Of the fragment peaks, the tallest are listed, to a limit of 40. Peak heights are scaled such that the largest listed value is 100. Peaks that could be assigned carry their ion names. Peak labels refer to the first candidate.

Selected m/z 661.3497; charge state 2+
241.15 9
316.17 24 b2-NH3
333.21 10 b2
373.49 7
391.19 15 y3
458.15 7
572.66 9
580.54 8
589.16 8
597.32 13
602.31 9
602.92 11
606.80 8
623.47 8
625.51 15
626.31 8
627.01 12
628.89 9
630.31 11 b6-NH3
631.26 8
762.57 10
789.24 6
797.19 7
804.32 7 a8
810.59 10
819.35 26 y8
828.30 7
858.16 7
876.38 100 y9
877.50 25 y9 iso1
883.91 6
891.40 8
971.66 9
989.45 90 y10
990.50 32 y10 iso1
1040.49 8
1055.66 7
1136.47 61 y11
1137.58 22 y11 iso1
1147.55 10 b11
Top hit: [Carbamidomethyl]-KFIGGSGQVSER (moderate)
Neutral mass: 1320.685 Da

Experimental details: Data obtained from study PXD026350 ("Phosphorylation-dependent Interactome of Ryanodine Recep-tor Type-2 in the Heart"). The sample material stems from Mus musculus. Sample conditions: material: heart ventricle lysate. Digestion of the proteins employed trypsin. MS instrument: LTQ Orbitrap Discovery | fragmentation: CID. Low-resolution MS/MS; allow 0.5 m/z on fragment masses.